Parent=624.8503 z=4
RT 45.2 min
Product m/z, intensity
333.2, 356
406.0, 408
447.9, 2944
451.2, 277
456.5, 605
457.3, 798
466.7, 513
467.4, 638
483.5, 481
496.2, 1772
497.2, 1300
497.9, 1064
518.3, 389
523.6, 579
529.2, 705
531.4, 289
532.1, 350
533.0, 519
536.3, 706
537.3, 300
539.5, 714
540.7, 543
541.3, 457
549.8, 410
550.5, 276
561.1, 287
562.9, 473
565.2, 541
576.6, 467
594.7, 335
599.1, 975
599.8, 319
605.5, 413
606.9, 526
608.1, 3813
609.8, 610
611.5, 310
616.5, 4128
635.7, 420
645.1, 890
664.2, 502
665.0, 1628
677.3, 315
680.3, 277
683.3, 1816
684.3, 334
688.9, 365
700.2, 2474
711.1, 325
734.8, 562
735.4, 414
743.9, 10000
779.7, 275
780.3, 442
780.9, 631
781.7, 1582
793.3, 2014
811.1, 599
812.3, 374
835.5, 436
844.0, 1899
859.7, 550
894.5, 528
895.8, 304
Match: (+304.21)-GSSFQTVSALHRENLNK(+304.21), 0.99
PTMs: a TMTpro tag on the N-terminus and a TMTpro tag on K17; Monoisotopic mass: 2495.3742 Da; Explained intensity: 41%; Cleavages seen: 7 of 16; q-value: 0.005; Measured neutral mass: 2495.372 Da
Fragment matches: y1 = 451.2 | y2 = 565.2 | y7^2 = 608.1 | y9^2 = 700.2 | y10^2 = 743.9 | y10^3 = 496.2 | b3 = 536.3 | b4 = 683.3 | b15^3 = 645.1 | b5-H2O or y11^2 = 793.3 | b3 13C = 537.3 | b4 13C = 684.3

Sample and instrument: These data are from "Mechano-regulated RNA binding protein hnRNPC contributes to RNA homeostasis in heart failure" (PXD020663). Source species: Homo sapiens. The study asks how extracellular matrix remodelling in heart failure changes the RNA-binding protein hnRNPC, its localisation to the sarcomeric Z-disk, and alternative splicing. The proteomics part uses hnRNPC immunoprecipitation and TMT-labelled quantitative proteomics. Proteolysis was carried out with trypsin. Acquisition details: instrument Orbitrap Fusion Lumos, fragmentation CID. Fragment masses are of low resolution, good to about 0.5 m/z.